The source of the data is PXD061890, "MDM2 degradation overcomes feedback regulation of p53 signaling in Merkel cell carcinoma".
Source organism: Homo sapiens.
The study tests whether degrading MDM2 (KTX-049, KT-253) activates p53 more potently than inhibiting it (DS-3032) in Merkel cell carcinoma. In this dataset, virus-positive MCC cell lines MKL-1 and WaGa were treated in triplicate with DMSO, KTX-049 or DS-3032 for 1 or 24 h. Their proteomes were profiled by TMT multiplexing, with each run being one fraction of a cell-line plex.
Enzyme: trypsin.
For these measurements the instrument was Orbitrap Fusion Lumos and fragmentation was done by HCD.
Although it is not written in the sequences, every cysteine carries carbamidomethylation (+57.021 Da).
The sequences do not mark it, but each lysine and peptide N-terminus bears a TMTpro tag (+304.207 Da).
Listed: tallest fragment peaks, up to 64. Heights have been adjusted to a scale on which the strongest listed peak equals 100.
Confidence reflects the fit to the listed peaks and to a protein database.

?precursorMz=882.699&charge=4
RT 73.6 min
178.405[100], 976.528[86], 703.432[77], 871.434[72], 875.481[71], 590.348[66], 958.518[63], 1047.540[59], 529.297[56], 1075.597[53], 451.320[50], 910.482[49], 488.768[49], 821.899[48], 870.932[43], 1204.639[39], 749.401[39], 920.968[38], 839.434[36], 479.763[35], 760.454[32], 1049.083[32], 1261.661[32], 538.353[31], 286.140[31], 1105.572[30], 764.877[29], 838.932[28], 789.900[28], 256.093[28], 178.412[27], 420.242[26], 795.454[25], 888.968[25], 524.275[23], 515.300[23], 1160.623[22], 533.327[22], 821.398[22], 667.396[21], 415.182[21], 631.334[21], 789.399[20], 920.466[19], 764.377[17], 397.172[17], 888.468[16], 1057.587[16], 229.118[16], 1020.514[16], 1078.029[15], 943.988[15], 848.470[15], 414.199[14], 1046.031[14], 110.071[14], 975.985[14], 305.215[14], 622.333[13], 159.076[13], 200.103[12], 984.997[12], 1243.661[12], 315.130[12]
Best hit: DLGLGDTVEGLDAQVVNGYM[Oxidation]IHDQESK (prob. 99%)
Formula: C139[13C]14H245N35[15N]4O53S; Backbone bonds with an ion: 21 of 26; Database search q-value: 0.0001; Precursor neutral mass: 3526.767 Da
Labelled peaks:
- 976.53: b(7)
- 703.43: b(4)
- 871.43: y(12)^2+ iso1
- 875.48: b(6)
- 590.35: b(3)
- 958.52: b(7)-18
- 1047.54: y(6)
- 1075.60: b(8)
- 451.32: y(1)
- 910.48: y(5)
- 870.93: y(12)^2+
- 1204.64: b(9)
- 920.97: y(13)^2+ iso1
- 839.43: y(12)-64^2+ iso1
- 760.45: b(5)
- 1261.66: b(10)
- 538.35: y(2)
- 286.14: int(LGD)
- 764.88: y(10)^2+ iso1
- 838.93: y(12)-64^2+
- 789.90: y(11)-64^2+ iso1
- 420.24: b(1)
- 795.45: y(4)
- 888.97: y(13)-64^2+ iso1
- 524.28: y(6)^2+
- 1160.62: y(7)
- 533.33: b(2)
- 821.40: y(11)^2+
- 667.40: y(3)
- 415.18: int(EGLD)
- 789.40: y(11)-64^2+
- 920.47: y(13)^2+
- 764.38: y(10)^2+
- 888.47: y(13)-64^2+
- 1057.59: b(8)-18
- 229.12: int(VE)
- 414.20: int(DAQV)
- 110.07: Imm-H
- 975.99: y(14)-17^2+
- 305.22: tag ion
- 200.10: int(AQ)
- 1243.66: b(10)-18
- 315.13: int(DAQ)